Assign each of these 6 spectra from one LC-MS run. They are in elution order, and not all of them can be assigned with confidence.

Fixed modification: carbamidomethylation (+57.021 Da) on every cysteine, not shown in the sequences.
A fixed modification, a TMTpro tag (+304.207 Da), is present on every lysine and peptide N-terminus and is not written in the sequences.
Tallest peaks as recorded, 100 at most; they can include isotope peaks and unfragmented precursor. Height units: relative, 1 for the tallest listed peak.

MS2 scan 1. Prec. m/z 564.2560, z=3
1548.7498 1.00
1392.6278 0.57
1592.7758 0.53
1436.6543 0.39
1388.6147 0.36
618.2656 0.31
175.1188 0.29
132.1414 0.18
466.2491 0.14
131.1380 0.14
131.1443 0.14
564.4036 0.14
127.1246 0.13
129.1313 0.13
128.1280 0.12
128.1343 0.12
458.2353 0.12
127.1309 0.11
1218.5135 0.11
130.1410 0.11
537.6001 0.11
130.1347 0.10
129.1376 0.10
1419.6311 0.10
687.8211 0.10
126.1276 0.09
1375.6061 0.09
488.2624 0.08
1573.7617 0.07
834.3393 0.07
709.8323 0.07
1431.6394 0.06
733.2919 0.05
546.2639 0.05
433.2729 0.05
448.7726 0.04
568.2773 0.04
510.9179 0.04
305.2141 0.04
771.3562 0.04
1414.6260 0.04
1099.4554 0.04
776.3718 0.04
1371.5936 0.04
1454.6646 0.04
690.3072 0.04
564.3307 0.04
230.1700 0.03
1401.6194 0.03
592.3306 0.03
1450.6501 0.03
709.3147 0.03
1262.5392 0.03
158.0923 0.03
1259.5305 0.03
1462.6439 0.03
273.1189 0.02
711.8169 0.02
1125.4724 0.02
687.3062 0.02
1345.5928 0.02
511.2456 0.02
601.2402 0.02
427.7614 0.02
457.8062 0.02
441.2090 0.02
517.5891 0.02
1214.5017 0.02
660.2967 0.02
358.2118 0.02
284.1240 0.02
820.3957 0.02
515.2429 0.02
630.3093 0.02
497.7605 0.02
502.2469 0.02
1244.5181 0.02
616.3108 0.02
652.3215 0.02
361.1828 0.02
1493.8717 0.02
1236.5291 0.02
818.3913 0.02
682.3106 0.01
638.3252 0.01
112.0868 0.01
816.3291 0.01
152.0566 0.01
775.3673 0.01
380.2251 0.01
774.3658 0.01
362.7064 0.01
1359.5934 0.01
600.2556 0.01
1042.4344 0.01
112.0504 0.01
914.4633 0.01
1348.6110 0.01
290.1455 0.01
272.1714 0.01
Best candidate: QT[+79.9663]SRTDCPADR
Estimated confidence: 50%
Lower-ranked matches: QTS[+79.9663]RTDCPADR (confidence 45%)
Too few site-determining ions to place the modification firmly.
Measured neutral mass: 1689.746 Da
Explained peaks (top candidate):
m/z 175.1188: y1
m/z 290.1455: y2
m/z 361.1828: y3
m/z 458.2353: y4
m/z 618.2656: y5
m/z 733.2919: y6
m/z 834.3393: y7
m/z 433.2729: b1
m/z 1401.6194: b9
m/z 158.0923: y1-NH3
m/z 273.1189: y2-NH3
m/z 441.2090: y4-NH3
m/z 600.2556: y5-H2O
m/z 601.2402: y5-NH3
m/z 816.3291: y7-H2O
m/z 380.2251: b4-H3PO4++
m/z 488.2624: b6-H3PO4++
m/z 568.2773: b7-H3PO4++
m/z 652.3215: b9-H3PO4++
m/z 709.8323: b10-H3PO4++
m/z 284.1240: internal-PAD
m/z 112.0868: imm R-NH3
m/z 305.2141: cleaved tag
m/z 126.1276: reporter
m/z 127.1246: reporter
m/z 127.1309: reporter
m/z 128.1280: reporter
m/z 128.1343: reporter
m/z 129.1313: reporter
m/z 129.1376: reporter
m/z 130.1347: reporter
m/z 130.1410: reporter
m/z 131.1380: reporter
m/z 131.1443: reporter
m/z 132.1414: reporter

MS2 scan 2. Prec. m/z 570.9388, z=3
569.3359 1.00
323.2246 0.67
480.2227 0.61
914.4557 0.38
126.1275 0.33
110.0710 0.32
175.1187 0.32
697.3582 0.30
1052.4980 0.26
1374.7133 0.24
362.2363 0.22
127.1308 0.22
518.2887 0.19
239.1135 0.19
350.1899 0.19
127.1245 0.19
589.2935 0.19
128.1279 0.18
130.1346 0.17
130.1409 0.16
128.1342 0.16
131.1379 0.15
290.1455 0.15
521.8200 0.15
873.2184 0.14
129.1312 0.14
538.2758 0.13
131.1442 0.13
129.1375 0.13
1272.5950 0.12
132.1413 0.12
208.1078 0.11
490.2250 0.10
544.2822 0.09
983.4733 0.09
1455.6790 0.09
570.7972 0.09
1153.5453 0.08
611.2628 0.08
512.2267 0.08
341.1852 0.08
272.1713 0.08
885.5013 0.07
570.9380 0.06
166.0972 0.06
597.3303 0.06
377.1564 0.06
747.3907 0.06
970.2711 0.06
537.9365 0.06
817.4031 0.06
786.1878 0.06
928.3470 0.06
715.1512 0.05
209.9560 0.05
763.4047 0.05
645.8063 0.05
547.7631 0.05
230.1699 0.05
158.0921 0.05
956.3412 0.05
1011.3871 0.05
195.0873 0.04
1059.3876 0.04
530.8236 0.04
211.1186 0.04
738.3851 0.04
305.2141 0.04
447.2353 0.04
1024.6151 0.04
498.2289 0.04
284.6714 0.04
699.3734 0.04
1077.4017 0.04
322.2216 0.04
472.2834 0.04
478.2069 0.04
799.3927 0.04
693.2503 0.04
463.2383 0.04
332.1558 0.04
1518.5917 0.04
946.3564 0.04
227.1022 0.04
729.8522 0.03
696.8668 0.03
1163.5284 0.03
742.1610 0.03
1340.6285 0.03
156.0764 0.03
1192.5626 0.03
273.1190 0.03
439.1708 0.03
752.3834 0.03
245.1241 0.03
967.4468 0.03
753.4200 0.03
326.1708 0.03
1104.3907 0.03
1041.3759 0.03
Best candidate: HTSS[+79.9663]PEVVAEDR
Estimated confidence: 85%
Lower-ranked matches: HTS[+79.9663]SPEVVAEDR (confidence 5%); HT[+79.9663]SSPEVVAEDR (confidence 5%)
Too few site-determining ions to place the modification firmly.
Modifications: phosphorylation on S4
Bond coverage: 7 of 11
Protein: Rho family-interacting cell polarization regulator 1 (Ripor1, Q68FE6)
Measured neutral mass: 1709.795 Da
Stretches of unproven order: H1-S4, A9-E10
Explained peaks (top candidate):
m/z 175.1187: y1
m/z 290.1455: y2
m/z 490.2250: y4
m/z 589.2935: y5
m/z 817.4031: y7
m/z 914.4557: y8
m/z 512.2267: b6++
m/z 158.0921: y1-NH3
m/z 273.1190: y2-NH3
m/z 799.3927: y7-H2O
m/z 983.4733: y9-H3PO4
m/z 699.3734: b4-H3PO4
m/z 350.1899: b4-H3PO4++
m/z 463.2383: b6-H3PO4++
m/z 538.2758: parent-H3PO4+++
m/z 570.9380: parent+++
m/z 326.1708: internal-PEV
m/z 110.0710: imm H
m/z 305.2141: cleaved tag
m/z 126.1275: reporter
m/z 127.1245: reporter
m/z 127.1308: reporter
m/z 128.1279: reporter
m/z 128.1342: reporter
m/z 129.1312: reporter
m/z 129.1375: reporter
m/z 130.1346: reporter
m/z 130.1409: reporter
m/z 131.1379: reporter
m/z 131.1442: reporter
m/z 132.1413: reporter

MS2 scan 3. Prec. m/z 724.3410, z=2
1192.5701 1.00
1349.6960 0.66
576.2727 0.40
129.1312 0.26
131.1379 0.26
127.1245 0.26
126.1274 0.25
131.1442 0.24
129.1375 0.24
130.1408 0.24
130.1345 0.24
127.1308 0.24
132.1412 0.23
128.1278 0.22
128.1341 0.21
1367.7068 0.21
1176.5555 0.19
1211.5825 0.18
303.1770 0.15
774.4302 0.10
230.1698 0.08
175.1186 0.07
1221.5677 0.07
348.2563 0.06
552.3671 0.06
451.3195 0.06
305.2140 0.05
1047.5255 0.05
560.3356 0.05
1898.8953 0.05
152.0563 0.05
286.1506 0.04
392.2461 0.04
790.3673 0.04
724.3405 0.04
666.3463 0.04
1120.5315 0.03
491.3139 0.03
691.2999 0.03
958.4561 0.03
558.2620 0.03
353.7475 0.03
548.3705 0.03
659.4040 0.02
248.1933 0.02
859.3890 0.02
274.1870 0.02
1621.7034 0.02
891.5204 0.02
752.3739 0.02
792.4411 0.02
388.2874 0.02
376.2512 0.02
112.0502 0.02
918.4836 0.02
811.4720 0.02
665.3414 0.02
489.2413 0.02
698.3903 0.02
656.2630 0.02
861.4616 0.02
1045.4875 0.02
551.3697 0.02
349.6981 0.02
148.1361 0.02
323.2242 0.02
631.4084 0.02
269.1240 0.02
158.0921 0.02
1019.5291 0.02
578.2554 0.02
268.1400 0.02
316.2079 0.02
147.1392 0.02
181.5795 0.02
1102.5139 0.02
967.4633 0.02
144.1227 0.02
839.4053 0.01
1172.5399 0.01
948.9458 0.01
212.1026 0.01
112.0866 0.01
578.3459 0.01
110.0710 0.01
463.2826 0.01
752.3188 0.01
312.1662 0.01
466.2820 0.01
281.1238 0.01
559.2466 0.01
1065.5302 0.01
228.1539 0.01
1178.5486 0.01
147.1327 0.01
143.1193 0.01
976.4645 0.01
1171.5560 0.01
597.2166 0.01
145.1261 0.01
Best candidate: SVS[+79.9663]VDSGEQR
Estimated confidence: 99%
Modifications: phosphorylation on S3
Bond coverage: 8 of 9
Protein: B-cell CLL/lymphoma 9-like protein (Bcl9l, Q67FY2)
Measured neutral mass: 1446.667 Da
Stretches of unproven order: G7-E8
Explained peaks:
m/z 175.1186: y1
m/z 303.1770: y2
m/z 489.2413: y4
m/z 576.2727: y5
m/z 691.2999: y6
m/z 790.3673: y7
m/z 392.2461: b1
m/z 491.3139: b2
m/z 158.0921: y1-NH3
m/z 286.1506: y2-NH3
m/z 558.2620: y5-H2O
m/z 559.2466: y5-NH3
m/z 859.3890: y8-H3PO4
m/z 958.4561: y9-H3PO4
m/z 560.3356: b3-H3PO4
m/z 659.4040: b4-H3PO4
m/z 774.4302: b5-H3PO4
m/z 861.4616: b6-H3PO4
m/z 918.4836: b7-H3PO4
m/z 1047.5255: b8-H3PO4
m/z 724.3405: parent++
m/z 112.0866: imm R-NH3
m/z 305.2140: cleaved tag
m/z 126.1274: reporter
m/z 127.1245: reporter
m/z 127.1308: reporter
m/z 128.1278: reporter
m/z 128.1341: reporter
m/z 129.1312: reporter
m/z 129.1375: reporter
m/z 130.1345: reporter
m/z 130.1408: reporter
m/z 131.1379: reporter
m/z 131.1442: reporter
m/z 132.1412: reporter

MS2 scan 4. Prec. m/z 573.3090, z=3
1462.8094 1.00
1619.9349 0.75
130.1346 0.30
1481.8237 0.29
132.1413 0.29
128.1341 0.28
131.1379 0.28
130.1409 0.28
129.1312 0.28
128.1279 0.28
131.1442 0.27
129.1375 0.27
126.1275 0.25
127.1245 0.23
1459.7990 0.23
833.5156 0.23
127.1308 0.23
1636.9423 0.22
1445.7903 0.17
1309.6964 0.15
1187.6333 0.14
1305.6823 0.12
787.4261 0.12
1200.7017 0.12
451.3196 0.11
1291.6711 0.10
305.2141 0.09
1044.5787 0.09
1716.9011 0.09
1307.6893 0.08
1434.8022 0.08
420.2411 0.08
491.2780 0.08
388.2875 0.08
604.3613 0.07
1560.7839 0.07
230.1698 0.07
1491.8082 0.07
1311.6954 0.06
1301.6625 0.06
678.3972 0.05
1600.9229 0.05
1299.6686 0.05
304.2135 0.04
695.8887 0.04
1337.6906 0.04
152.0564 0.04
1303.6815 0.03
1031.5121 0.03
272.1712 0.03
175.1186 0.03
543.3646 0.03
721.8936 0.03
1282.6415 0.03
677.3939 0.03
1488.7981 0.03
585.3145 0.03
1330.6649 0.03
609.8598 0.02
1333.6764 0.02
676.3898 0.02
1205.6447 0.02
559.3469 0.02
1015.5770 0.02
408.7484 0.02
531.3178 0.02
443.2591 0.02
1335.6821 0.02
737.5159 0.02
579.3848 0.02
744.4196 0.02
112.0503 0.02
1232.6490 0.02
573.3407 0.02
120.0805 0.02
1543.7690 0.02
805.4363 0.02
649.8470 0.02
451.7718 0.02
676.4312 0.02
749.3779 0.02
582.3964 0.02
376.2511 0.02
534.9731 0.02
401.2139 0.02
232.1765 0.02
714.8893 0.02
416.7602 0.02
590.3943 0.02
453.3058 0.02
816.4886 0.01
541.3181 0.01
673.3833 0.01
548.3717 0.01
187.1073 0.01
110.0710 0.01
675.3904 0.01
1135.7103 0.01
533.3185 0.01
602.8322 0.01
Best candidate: DAINS[+79.9663]PERK
Estimated confidence: 99%
Modifications: phosphorylation on S5
Bond coverage: 6 of 8
Protein: Lysine-specific demethylase 5B (Kdm5b, Q80Y84)
Measured neutral mass: 1716.905 Da
Stretches of unproven order: N4-S5, P6-E7
Explained peaks:
m/z 451.3196: y1
m/z 304.2135: y2++
m/z 833.5156: y4
m/z 649.8470: y8++
m/z 420.2411: b1
m/z 491.2780: b2
m/z 604.3613: b3
m/z 590.3943: y2-NH3
m/z 816.4886: y4-NH3
m/z 408.7484: y4-NH3++
m/z 451.7718: y5-H3PO4++
m/z 1200.7017: y8-H3PO4
m/z 787.4261: b5-H3PO4
m/z 585.3145: b8-H3PO4++
m/z 305.2141: cleaved tag
m/z 126.1275: reporter
m/z 127.1245: reporter
m/z 127.1308: reporter
m/z 128.1279: reporter
m/z 128.1341: reporter
m/z 129.1312: reporter
m/z 129.1375: reporter
m/z 130.1346: reporter
m/z 130.1409: reporter
m/z 131.1379: reporter
m/z 131.1442: reporter
m/z 132.1413: reporter

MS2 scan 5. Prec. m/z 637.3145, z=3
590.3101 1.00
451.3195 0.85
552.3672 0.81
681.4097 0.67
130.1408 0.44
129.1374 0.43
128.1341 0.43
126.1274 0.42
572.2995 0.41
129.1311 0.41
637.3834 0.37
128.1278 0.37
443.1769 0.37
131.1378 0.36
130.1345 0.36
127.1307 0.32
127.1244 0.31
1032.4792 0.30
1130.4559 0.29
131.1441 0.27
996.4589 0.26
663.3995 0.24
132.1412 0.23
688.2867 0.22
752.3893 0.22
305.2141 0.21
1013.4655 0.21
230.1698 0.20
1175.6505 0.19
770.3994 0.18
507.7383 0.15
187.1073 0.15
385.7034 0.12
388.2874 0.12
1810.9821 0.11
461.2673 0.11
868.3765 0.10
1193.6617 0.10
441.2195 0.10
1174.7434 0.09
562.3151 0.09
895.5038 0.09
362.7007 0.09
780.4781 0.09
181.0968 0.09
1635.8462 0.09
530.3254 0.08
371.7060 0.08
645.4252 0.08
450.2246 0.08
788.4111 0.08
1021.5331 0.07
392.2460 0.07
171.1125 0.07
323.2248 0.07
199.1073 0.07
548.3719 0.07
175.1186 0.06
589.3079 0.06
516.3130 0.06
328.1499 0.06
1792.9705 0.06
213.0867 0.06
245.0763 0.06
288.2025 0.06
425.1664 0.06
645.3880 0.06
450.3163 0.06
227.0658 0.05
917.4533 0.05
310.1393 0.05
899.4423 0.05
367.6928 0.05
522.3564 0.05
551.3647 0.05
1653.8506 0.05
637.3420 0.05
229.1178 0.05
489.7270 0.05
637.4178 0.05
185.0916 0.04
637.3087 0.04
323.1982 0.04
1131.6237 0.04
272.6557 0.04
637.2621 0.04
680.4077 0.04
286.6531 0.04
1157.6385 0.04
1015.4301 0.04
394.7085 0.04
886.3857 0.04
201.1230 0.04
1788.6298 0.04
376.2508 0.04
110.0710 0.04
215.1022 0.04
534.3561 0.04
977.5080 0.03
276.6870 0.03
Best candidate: SS[+79.9663]EPTEDVETK
Estimated confidence: 98%
Modifications: phosphorylation on S2
Bond coverage: 8 of 10
Measured neutral mass: 1908.922 Da
Stretches of unproven order: S2-E3, P4-T5
Explained peaks:
m/z 451.3195: y1
m/z 552.3672: y2
m/z 276.6870: y2++
m/z 681.4097: y3
m/z 780.4781: y4
m/z 895.5038: y5
m/z 392.2460: b1
m/z 688.2867: b3
m/z 886.3857: b5
m/z 1015.4301: b6
m/z 1130.4559: b7
m/z 534.3561: y2-H2O
m/z 663.3995: y3-H2O
m/z 461.2673: b2-H3PO4
m/z 590.3101: b3-H3PO4
m/z 788.4111: b5-H3PO4
m/z 868.3765: b5-H2O
m/z 917.4533: b6-H3PO4
m/z 1032.4792: b7-H3PO4
m/z 171.1125: internal-PT-CO
m/z 181.0968: internal-PT-H2O
m/z 187.1073: internal-DV-CO
m/z 199.1073: internal-PT
m/z 201.1230: internal-VE-CO
m/z 215.1022: internal-DV
m/z 227.0658: internal-ED-H2O
m/z 229.1178: internal-VE
m/z 245.0763: internal-ED
m/z 310.1393: internal-EPT-H2O
m/z 328.1499: internal-EPT
m/z 443.1769: internal-PTED
m/z 305.2141: cleaved tag
m/z 126.1274: reporter
m/z 127.1244: reporter
m/z 127.1307: reporter
m/z 128.1278: reporter
m/z 128.1341: reporter
m/z 129.1311: reporter
m/z 129.1374: reporter
m/z 130.1345: reporter
m/z 130.1408: reporter
m/z 131.1378: reporter
m/z 131.1441: reporter
m/z 132.1412: reporter

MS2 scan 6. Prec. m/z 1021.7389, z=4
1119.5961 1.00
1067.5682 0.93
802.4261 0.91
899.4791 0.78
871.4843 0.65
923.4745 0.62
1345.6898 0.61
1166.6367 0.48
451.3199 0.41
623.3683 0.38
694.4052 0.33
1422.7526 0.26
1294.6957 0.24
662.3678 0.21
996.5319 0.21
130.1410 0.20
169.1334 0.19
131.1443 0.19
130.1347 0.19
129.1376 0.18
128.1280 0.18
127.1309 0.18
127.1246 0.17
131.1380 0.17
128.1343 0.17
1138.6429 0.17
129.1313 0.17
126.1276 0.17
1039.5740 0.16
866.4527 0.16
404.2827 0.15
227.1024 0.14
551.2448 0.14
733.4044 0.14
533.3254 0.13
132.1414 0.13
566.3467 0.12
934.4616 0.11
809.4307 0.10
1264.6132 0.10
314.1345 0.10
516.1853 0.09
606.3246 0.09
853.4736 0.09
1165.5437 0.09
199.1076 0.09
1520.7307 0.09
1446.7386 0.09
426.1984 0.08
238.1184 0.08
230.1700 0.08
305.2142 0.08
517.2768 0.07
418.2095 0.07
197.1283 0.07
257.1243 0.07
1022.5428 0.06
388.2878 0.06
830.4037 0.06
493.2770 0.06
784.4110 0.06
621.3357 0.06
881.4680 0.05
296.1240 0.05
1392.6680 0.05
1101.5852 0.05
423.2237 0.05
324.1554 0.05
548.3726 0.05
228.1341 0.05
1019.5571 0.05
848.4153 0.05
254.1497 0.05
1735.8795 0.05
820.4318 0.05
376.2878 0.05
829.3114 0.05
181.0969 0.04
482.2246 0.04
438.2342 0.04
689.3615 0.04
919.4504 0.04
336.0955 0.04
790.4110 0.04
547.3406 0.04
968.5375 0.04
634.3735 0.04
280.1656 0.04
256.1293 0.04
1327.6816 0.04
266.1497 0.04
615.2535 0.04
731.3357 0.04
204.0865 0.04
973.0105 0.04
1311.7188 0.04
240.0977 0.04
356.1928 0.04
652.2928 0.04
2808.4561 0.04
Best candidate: VEEAS[+79.9663]PPAVQQPTDPAS[+79.9663]PTVATTPEPVGGDAGDK
Estimated confidence: 80%
Lower-ranked matches: VEEAS[+79.9663]PPAVQQPTDPASPT[+79.9663]VATTPEPVGGDAGDK (confidence 10%)
Too few site-determining ions to place the modification firmly.
Protein: DNA (cytosine-5)-methyltransferase 3A (Dnmt3a, O88508)
Measured neutral mass: 4082.926 Da
Explained peaks (top candidate):
m/z 451.3199: y1
m/z 566.3467: y2
m/z 623.3683: y3
m/z 694.4052: y4
m/z 809.4307: y5
m/z 866.4527: y6
m/z 923.4745: y7
m/z 1119.5961: y9
m/z 1345.6898: y11
m/z 1446.7386: y12
m/z 404.2827: b1
m/z 533.3254: b2
m/z 662.3678: b3
m/z 733.4044: b4
m/z 1165.5437: b8
m/z 1264.6132: b9
m/z 1392.6680: b10
m/z 1520.7307: b11
m/z 1101.5852: y9-H2O
m/z 1327.6816: y11-H2O
m/z 802.4261: b5-H3PO4
m/z 899.4791: b6-H3PO4
m/z 996.5319: b7-H3PO4
m/z 1067.5682: b8-H3PO4
m/z 1166.6367: b9-H3PO4
m/z 1294.6957: b10-H3PO4
m/z 1422.7526: b11-H3PO4
m/z 1735.8795: b14-H3PO4
m/z 376.2878: a1
m/z 634.3735: a3
m/z 169.1334: internal-PV-CO
m/z 181.0969: internal-PT-H2O
m/z 197.1283: internal-PV
m/z 199.1076: internal-PT
m/z 227.1024: internal-PE
m/z 228.1341: internal-VQ
m/z 254.1497: internal-PVG
m/z 257.1243: internal-QQ
m/z 266.1497: internal-PPA
m/z 296.1240: internal-PTD-H2O
m/z 314.1345: internal-PTD
m/z 324.1554: internal-PEP
m/z 336.0955: internal-AS[+79.9663]P
m/z 356.1928: internal-VQQ
m/z 423.2237: internal-PEPV
m/z 426.1984: internal-PVGGD
m/z 482.2246: internal-PTDPA
m/z 493.2770: internal-PPAVQ
m/z 621.3357: internal-PPAVQQ
m/z 305.2142: cleaved tag
m/z 126.1276: reporter
m/z 127.1246: reporter
m/z 127.1309: reporter
m/z 128.1280: reporter
m/z 128.1343: reporter
m/z 129.1313: reporter
m/z 129.1376: reporter
m/z 130.1347: reporter
m/z 130.1410: reporter
m/z 131.1380: reporter
m/z 131.1443: reporter
m/z 132.1414: reporter

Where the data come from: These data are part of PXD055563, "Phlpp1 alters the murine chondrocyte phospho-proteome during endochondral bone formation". Taxonomy: Mus musculus. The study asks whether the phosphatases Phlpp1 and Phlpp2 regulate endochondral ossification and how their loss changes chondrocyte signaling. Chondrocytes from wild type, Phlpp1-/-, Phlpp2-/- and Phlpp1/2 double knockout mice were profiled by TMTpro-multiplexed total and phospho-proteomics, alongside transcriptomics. Experimental condition: material: chondrocytes; extract: phosphopeptide enriched (Fe-NTA); fraction: 04. The protein sample was treated with trypsin for digestion. The instrument used was Orbitrap Fusion Lumos.